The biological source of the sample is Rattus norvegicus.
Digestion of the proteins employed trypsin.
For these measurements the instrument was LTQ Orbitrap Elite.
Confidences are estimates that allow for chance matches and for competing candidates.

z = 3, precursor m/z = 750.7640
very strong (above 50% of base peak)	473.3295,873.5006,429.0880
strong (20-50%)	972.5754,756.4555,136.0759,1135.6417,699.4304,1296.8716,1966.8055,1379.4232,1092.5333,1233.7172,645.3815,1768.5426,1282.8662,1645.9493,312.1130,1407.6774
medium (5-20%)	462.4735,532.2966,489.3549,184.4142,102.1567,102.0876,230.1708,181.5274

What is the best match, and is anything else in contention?
[+229.1629]-STGGILDVYVFLGPEPK[+229.1629]
ID confidence: 99%
Competing matches: -

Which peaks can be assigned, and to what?
immonium Y 136.0759 | tag ion 230.1708 | y2 473.3295 | b4 532.2966 | b5 645.3815 | y4 699.4304 | y5 756.4555 | b7 873.5006 | b8 972.5754 | b9 1135.6417

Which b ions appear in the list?
b4, b5, b7, b8 and b9.

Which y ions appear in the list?
y2, y4 and y5.

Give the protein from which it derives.
Lysosomal alpha-glucosidase (Gaa, Q6P7A9), residues 332 to 348.

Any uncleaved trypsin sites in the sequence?
There are none.